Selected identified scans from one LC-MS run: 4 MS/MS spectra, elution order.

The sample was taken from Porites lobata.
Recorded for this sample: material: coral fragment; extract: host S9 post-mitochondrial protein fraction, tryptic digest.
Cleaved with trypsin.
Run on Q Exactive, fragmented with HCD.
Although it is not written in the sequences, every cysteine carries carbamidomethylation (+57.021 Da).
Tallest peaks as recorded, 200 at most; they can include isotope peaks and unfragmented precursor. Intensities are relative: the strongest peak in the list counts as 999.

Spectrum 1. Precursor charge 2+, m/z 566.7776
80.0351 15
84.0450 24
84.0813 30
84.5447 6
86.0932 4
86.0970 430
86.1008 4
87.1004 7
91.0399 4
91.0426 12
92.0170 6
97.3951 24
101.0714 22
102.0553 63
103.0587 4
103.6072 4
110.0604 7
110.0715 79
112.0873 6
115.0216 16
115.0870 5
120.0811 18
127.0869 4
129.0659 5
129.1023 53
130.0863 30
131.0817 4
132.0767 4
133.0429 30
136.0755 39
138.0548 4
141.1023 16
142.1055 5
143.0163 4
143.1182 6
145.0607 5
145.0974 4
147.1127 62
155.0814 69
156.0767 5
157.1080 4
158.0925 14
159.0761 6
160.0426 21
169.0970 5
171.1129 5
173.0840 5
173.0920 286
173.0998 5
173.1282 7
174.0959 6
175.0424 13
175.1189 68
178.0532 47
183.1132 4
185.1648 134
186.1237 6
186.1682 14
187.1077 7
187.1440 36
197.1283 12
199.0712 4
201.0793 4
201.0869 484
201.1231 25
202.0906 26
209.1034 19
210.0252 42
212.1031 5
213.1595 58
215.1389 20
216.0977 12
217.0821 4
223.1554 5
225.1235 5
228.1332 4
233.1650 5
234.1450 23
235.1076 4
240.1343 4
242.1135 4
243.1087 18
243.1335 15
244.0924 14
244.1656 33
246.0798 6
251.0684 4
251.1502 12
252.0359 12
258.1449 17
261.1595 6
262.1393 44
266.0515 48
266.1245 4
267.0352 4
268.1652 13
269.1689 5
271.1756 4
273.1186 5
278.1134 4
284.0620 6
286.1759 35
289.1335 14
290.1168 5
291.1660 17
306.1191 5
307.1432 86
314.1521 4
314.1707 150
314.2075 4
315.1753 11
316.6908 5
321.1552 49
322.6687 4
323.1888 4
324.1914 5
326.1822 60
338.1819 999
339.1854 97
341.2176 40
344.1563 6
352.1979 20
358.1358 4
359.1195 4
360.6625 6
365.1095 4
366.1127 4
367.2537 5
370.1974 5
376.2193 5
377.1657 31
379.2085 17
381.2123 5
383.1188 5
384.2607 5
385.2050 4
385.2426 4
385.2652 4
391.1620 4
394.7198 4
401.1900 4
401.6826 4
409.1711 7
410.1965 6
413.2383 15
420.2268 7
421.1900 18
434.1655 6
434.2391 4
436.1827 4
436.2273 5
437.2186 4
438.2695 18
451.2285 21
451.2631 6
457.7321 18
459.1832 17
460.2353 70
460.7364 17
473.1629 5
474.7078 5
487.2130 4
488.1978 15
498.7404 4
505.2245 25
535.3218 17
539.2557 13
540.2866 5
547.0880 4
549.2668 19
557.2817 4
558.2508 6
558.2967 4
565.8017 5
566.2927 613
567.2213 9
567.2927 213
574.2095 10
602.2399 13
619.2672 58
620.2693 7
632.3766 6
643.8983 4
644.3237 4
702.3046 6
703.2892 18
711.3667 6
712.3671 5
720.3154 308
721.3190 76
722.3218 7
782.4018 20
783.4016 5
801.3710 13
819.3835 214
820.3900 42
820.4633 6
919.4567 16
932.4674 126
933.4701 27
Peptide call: AEIVTNQDDK (near certain)
Elemental formula: C46H77N13O20; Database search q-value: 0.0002; Stretches of unproven order: A1-E2
Annotation: y1 147.1127, y2 262.1393, y3 377.1657, y4 505.2245, y5 619.2672, y6 720.3154, y6^2 360.6625, y7 819.3835, y7^2 410.1965, y8 932.4674, b2 201.0869, b3 314.1707, b4 413.2383, y1-18 129.1023, y1-17 130.0863, y4-18 487.2130, y4-17 488.1978, y5-17 602.2399, y6-18 702.3046, y6-17 703.2892, y7-18 801.3710, y7-18^2 401.1900, y7-17^2 401.6826, y8-18^2 457.7321, a2 173.0920, a3 286.1759, a4 385.2426, int VT-28 173.1282, int VT-18 183.1132, int IV-28 185.1648, int VT 201.1231, int IV 213.1595, int EI-28 215.1389, int TN 216.0977, int EI-18 225.1235, int NQ 243.1087, int EI 243.1335, int QD 244.0924, int IVT 314.2075, int TNQ 344.1563, int NQD 358.1358, int QDD 359.1195, int TNQD 459.1832, int NQDD 473.1629, imm E-18 84.0450, imm K-17 84.0813, imm L/I 86.0970, imm Q 101.0714, imm E 102.0553, imm L/I M+1 87.1004, imm E M+1 103.0587, a2 M+1 174.0959, int IV-28 M+1 186.1682, b2 M+1 202.0906, b3 M+1 315.1753, y5 M+1 620.2693, y6 M+1 721.3190, y6 M+2 722.3218, y7 M+1 820.3900, y8 M+1 933.4701

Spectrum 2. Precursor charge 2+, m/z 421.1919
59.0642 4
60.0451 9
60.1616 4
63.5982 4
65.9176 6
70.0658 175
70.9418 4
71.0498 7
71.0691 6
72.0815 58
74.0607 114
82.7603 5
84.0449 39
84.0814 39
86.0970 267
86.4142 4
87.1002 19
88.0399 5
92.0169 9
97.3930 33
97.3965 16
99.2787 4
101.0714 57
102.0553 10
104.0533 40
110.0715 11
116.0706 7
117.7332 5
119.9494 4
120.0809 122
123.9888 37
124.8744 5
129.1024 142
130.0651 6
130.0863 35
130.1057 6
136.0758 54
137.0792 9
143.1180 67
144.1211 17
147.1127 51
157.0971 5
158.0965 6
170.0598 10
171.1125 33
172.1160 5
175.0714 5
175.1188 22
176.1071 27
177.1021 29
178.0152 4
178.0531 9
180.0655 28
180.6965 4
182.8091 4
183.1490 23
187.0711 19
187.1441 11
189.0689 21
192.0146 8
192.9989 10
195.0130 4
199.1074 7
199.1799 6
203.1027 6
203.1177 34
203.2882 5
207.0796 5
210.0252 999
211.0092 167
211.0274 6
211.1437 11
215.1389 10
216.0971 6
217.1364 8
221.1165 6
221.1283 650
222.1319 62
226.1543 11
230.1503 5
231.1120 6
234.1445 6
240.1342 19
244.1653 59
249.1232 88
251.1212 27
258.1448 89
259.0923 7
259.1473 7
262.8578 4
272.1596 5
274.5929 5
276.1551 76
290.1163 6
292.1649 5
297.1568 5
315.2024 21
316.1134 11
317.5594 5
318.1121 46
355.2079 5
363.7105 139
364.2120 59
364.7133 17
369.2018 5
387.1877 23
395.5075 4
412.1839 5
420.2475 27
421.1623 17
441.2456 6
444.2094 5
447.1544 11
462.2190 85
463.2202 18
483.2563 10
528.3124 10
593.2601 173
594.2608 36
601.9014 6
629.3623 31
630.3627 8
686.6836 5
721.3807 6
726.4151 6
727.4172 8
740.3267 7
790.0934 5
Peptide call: TFMGEEK (near certain)
Elemental formula: C36H56N8O13S; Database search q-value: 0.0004; Stretches of unproven order: G4-E5
Annotation: y1 147.1127, y2 276.1551, y4 462.2190, y5 593.2601, y6 740.3267, b2 249.1232, y1-18 129.1024, y1-17 130.0863, y2-18 258.1448, y3-18 387.1877, y4-18 444.2094, b2-18 231.1120, a1 74.0607, a2 221.1283, p-18^2 412.1839, int GEE 316.1134, int MGE 318.1121, int MGEE 447.1544, imm E-18 84.0449, imm K-17 84.0814, imm E 102.0553, imm M 104.0533, imm F 120.0809, y1-18 M+1 130.1057, a2 M+1 222.1319, y2-18 M+1 259.1473, y4 M+1 463.2202, y5 M+1 594.2608
Another precursor seems to contribute: LPTNVAPK (2+, m/z 420.25): b2 211.1437, y2 244.1653, y3 315.2024, y5 528.3124, y6 629.3623, y7 726.4151

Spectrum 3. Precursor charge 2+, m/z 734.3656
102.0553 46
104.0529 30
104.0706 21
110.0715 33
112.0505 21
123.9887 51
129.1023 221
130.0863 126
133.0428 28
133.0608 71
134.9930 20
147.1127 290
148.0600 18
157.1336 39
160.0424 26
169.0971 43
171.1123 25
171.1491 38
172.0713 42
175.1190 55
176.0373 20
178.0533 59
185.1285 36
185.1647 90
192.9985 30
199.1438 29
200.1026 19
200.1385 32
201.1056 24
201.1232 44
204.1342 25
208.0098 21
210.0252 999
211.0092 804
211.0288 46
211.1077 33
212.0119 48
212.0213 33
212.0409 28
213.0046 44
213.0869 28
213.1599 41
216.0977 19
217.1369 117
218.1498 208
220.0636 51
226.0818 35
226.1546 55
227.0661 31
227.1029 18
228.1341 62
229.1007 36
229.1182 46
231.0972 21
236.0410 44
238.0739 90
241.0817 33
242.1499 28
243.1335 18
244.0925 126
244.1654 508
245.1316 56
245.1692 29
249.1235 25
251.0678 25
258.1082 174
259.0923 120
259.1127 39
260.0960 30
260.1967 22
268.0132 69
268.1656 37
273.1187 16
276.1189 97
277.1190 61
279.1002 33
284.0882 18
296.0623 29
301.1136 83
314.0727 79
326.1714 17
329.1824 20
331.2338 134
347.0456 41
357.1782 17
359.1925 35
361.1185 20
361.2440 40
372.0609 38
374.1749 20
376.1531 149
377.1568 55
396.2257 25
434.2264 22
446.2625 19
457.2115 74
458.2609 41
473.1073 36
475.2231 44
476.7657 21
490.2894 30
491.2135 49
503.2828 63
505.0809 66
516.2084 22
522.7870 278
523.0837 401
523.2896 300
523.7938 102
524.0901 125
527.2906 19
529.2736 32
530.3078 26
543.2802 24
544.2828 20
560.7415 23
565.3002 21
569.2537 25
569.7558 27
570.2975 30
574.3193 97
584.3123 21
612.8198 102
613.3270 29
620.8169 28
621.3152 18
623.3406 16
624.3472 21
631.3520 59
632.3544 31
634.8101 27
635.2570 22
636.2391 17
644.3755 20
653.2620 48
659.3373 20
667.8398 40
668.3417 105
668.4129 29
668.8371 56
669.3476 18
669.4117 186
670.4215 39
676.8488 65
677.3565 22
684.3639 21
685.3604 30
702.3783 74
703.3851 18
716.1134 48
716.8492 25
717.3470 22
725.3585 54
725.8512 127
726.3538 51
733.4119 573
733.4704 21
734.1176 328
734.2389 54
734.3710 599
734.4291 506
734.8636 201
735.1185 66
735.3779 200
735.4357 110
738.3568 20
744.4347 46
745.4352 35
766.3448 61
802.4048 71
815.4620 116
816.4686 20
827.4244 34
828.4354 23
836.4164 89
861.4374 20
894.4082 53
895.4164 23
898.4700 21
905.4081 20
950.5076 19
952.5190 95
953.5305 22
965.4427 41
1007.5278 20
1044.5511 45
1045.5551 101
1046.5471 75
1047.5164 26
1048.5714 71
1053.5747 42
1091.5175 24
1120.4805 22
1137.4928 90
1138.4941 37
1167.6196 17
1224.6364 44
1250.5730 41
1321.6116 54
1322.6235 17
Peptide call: DQGNTHLQAGDLAK (near certain)
Elemental formula: C60H98N20O23; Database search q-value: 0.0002; Stretches of unproven order: none
Annotation: y1 147.1127, y2 218.1498, y3 331.2338, y4 446.2625, y5 503.2828, y6 574.3193, y7 702.3783, y8 815.4620, y9 952.5190, y9^2 476.7657, y10 1053.5747, y10^2 527.2906, y11 1167.6196, y11^2 584.3123, y12 1224.6364, y12^2 612.8198, y13^2 676.8488, b2 244.0925, b3 301.1136, b5 516.2084, b6 653.2620, b7 766.3448, b8 894.4082, b9 965.4427, b11 1137.4928, b11^2 569.2537, b12 1250.5730, b13 1321.6116, y1-18 129.1023, y1-17 130.0863, y2-18 200.1385, y2-17 201.1232, y7-18 684.3639, y13-18^2 667.8398, y13-17^2 668.3417, b2-18 226.0818, b2-17 227.0661, b3-17 284.0882, b6-18 635.2570, b6-17 636.2391, b11-17^2 560.7415, a2 216.0977, a3 273.1187, a7 738.3568, p-18^2 725.3585, p-17^2 725.8512, int AGDL 357.1782, imm H 110.0715, b11^2 M+1 569.7558, y12^2 M+1 613.3270, y13-17^2 M+1 668.8371, y13^2 M+1 677.3565, y7 M+1 703.3851, p-17^2 M+1 726.3538, y8 M+1 816.4686, b8 M+1 895.4164, y9 M+1 953.5305, b11 M+1 1138.4941, b13 M+1 1322.6235

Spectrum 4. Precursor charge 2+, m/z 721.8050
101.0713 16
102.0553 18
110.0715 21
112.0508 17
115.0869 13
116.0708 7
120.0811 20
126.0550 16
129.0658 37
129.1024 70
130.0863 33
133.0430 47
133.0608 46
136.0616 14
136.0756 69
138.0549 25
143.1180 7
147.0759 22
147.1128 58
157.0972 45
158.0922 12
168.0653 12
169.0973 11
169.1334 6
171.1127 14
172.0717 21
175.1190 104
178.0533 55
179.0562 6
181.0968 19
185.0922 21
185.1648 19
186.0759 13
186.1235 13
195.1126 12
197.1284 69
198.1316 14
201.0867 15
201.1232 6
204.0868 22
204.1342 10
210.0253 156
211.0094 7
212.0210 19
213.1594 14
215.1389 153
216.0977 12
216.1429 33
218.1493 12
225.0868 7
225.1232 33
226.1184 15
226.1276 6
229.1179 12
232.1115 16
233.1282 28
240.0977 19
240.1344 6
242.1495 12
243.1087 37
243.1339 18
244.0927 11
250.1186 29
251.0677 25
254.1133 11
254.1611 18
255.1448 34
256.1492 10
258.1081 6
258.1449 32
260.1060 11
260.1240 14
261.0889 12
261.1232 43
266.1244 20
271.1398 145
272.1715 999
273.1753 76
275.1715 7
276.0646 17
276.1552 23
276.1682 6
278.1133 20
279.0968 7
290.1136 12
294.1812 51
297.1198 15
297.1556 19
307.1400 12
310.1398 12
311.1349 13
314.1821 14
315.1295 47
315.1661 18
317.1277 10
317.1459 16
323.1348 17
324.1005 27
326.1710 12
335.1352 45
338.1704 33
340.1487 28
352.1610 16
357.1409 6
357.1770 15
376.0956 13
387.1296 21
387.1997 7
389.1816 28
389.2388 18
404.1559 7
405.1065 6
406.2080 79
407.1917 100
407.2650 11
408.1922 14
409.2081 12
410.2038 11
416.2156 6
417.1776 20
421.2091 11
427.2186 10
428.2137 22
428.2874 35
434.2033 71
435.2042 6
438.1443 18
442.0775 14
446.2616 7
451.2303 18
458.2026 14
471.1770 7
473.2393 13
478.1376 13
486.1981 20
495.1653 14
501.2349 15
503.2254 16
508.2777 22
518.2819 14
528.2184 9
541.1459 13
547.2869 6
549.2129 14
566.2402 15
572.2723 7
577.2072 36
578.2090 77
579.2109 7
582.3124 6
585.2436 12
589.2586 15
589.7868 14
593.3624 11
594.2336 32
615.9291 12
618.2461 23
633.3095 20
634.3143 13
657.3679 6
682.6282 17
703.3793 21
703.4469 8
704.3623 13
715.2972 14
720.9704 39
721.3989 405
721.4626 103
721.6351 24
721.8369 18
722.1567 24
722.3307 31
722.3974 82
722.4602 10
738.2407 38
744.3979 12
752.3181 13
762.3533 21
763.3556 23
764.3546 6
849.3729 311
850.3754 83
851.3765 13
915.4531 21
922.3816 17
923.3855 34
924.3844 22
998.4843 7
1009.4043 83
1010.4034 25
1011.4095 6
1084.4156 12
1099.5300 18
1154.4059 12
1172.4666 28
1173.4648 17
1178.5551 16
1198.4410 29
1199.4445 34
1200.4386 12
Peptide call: VGNYCPYSDDPR (near certain)
Elemental formula: C61H87N17O22S; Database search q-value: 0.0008; Stretches of unproven order: V1-G2, S8-D9
Annotation: y1 175.1190, y2 272.1715, y3 387.1997, y5 589.2586, y6 752.3181, y7 849.3729, y8 1009.4043, y9 1172.4666, b2 157.0972, b3 271.1398, b4 434.2033, b5 594.2336, y1-17 158.0922, y2-18 254.1611, y2-17 255.1448, b3-17 254.1133, b4-17 417.1776, b5-17 577.2072, b10-17 1154.4059, a2 129.1024, a4 406.2080, a5 566.2402, int GN 172.0717, int PY-28 233.1282, int NY-28 250.1186, int PY 261.1232, int NY 278.1133, int YC 324.1005, int GNY 335.1352, int NYC 438.1443, int GNYC 495.1653, int PYSDD 578.2090, imm C(cam) 133.0430, imm Y 136.0756, y2-17 M+1 256.1492, y2 M+1 273.1753, b4 M+1 435.2042, int PYSDD M+1 579.2109, y7 M+1 850.3754, y7 M+2 851.3765, y8 M+1 1010.4034, y8 M+2 1011.4095, y9 M+1 1173.4648